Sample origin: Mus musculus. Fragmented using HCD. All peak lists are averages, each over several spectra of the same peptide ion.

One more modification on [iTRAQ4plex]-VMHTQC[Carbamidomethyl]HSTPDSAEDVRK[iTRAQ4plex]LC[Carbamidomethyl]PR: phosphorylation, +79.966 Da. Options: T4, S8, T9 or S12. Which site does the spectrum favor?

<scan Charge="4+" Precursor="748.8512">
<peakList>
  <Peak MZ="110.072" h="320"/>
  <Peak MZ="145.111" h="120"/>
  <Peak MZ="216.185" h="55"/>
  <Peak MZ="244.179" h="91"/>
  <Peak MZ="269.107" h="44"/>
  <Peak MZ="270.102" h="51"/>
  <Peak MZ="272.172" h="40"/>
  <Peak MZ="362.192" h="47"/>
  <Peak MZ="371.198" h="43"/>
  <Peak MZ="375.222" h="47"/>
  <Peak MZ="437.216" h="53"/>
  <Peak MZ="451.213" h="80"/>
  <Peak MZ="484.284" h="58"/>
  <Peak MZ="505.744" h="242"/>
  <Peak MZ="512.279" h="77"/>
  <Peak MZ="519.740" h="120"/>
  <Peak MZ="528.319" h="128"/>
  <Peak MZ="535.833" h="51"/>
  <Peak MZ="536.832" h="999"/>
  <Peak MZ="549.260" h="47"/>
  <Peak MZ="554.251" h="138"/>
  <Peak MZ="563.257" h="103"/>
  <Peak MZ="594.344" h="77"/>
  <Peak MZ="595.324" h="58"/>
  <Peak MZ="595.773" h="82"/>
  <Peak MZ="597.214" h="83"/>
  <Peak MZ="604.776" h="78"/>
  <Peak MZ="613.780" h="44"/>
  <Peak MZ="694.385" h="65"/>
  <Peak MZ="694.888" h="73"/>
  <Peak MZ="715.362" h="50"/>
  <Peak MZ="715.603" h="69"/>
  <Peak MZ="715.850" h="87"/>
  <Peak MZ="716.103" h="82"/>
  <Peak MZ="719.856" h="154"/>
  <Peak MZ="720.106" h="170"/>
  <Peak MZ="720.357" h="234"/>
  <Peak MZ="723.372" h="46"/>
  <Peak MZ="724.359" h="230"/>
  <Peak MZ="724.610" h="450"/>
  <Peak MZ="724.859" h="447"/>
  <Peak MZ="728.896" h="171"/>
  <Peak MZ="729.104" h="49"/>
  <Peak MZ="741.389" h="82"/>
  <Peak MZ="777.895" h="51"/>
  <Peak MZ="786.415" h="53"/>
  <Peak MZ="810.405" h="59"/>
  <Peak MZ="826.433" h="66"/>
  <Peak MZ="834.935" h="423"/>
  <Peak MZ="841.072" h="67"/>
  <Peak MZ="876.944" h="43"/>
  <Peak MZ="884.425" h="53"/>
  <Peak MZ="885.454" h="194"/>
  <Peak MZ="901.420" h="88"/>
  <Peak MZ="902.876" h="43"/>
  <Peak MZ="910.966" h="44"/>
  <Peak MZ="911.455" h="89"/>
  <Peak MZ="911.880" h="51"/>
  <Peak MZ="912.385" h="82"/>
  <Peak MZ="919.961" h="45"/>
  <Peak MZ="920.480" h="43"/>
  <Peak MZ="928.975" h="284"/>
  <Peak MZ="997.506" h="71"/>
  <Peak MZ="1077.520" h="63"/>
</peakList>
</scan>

The site is S12, that is, [iTRAQ4plex]-VMHTQC[Carbamidomethyl]HSTPDS[Phospho]AEDVRK[iTRAQ4plex]LC[Carbamidomethyl]PR. Placement on S12 fits b(9)++ at 613.780 and y(11)++ at 777.895; placement on T9 does not. For b(8)++ at 563.257, b(9)++ at 613.780 and y(11)++ at 777.895, S12 gives a match and placement on S8 gives none. Ion evidence (b(7)++ at 519.740, b(8)++ at 563.257 and b(6)+ at 901.420) fits S12, not T4.

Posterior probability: 0.99
Peak annotations:
110.07: imm. H
145.11: intact tag
216.19: a(1)+
244.18: b(1)+
269.11: internal MH
272.17: y(2)+
362.19: b(5)-H2O++
371.20: b(5)++
375.22: b(2)+
451.21: b(6)++
484.28: a(3)+
512.28: b(3)+
519.74: b(7)++
528.32: y(7)-NH3++
536.83: y(7)++
554.25: b(8)-H2O++
563.26: b(8)++
594.34: y(8)++
595.32: b(4)-H2O+
604.78: b(9)-H2O++
613.78: b(9)++
694.39: y(10)++
694.89: y(10)++ 13C
723.37: b(5)-H2O+
724.36: parent-H3PO4++++
724.61: parent-H3PO4++++ 13C
724.86: parent-H3PO4++++ 13C2
728.90: y(11)-H3PO4++
741.39: b(5)+
777.90: y(11)++
786.42: y(12)-H3PO4++
834.94: y(13)-H3PO4++
885.45: y(14)-H3PO4++
901.42: b(6)+
911.88: b(15)-H3PO4++
912.39: b(15)-H3PO4++ 13C
928.98: y(15)-H3PO4++
997.51: y(16)-H3PO4++
1077.52: y(17)-H3PO4++